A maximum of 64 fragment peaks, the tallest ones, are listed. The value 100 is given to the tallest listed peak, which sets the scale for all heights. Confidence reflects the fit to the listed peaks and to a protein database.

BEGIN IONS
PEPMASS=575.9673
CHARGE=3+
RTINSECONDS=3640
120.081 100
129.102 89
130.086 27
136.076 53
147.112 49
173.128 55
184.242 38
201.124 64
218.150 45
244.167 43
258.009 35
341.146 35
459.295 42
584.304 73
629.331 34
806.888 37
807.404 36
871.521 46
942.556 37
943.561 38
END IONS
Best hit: ISMEDAHAAILDLQAK (confidence 90%)
Modifications: none | Molecular formula: C74H124N20O25S | Theoretical neutral mass: 1724.8767 Da | Explained intensity: 54% | Backbone bonds with an ion: 7 of 15 | Species: Aspergillus brasiliensis
Peak annotations:
- 129.102: y1-H2O
- 130.086: y1-NH3
- 147.112: y1
- 173.128: a2
- 201.124: b2
- 218.150: y2
- 459.295: y4
- 806.888: y15²⁺
- 871.521: y8
- 942.556: y9
- 943.561: y9 iso1

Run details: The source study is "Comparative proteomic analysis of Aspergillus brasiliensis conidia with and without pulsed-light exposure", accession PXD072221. The specimen is from Aspergillus brasiliensis CBS 101740. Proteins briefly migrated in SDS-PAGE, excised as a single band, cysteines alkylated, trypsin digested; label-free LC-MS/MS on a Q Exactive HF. Sample conditions: strain: CBS 101740; material: conidia; treatment: untreated control; dose: 0 J/cm2. Digestion enzyme: trypsin. Source instrument: Q Exactive HF.